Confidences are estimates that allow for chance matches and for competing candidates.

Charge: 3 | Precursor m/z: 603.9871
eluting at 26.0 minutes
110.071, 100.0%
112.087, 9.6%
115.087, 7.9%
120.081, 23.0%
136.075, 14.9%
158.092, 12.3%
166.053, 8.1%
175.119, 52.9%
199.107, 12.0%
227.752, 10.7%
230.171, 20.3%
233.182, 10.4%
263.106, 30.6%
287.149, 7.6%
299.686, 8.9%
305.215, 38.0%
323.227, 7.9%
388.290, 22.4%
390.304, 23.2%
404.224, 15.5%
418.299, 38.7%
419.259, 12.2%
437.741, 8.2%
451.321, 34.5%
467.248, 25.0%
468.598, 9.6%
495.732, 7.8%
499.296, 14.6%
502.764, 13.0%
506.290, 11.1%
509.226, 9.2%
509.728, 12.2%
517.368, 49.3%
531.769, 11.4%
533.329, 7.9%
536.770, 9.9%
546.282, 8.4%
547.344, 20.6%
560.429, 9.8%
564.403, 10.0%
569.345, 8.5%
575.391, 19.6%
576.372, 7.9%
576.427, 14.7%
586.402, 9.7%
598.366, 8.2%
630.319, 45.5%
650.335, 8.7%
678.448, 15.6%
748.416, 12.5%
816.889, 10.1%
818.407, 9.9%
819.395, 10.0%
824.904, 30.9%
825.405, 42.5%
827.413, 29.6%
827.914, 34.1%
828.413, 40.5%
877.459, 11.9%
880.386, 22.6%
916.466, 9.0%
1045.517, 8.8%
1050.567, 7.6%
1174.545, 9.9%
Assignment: [TMTpro]-NSLEEFRPEASAR
Reliability: 99%
Competing matches: none
Chemical formula: C71[13C]7H125N21[15N]2O26
Precursor mass error: +2.9 ppm
Explained intensity: 25%
Protein match: Transmembrane and coiled-coil domain protein 3 (TMCC3, Q9ULS5)
Neutral mass: 1808.939 Da
Order not fixed by the main ion series: L3-E4, F6-R7, P8-E9, A10-A12
Annotation:
175.119	y1
630.319	y6
305.215	cleaved tag
467.248	y8 2+
120.081	F immonium
404.224	y4
748.416	b4
158.092	y1-NH3
419.259	b1
877.459	b5
531.769	y9 2+
506.290	b2
1174.545	y10-NH3
112.087	R-NH3 immonium
916.466	y8-NH3

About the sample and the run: The sample derives from Homo sapiens. Proteolytic enzyme: trypsin. MS2 fragmentation method: HCD.